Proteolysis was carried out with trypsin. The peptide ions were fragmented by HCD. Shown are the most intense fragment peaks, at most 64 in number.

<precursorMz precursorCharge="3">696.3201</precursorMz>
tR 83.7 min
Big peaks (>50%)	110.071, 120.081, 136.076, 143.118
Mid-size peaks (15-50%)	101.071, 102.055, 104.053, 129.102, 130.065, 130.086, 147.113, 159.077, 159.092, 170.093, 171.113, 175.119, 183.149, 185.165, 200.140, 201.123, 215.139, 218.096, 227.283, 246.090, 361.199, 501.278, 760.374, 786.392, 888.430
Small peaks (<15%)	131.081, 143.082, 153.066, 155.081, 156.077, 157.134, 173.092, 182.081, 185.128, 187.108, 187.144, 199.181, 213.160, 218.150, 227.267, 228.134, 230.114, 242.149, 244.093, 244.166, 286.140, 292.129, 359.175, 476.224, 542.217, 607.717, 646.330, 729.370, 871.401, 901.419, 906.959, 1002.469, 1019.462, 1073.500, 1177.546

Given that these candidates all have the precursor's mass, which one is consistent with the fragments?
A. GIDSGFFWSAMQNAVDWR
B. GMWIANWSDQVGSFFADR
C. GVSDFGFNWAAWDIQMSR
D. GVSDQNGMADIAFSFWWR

A, peptide GIDSGFFWSAMQNAVDWR. Matched fragment ions of the b and y series: 11 for A, 1 for B, 1 for C and 2 for D.

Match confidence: 0.99
Peaks accounted for: 175.119 [y1], 361.199 [y2], 476.224 [y3], 646.330 [y5], 760.374 [y6], 888.430 [y7], 1019.462 [y8], 1177.546 [y10], 901.419 [y15++], 171.113 [b2], 286.140 [b3], 871.401 [y7-NH3], 143.118 [a2], 292.129 [internal SGF], 101.071 [imm(Q)], 104.053 [imm(M)], 120.081 [imm(F)], 159.092 [imm(W)]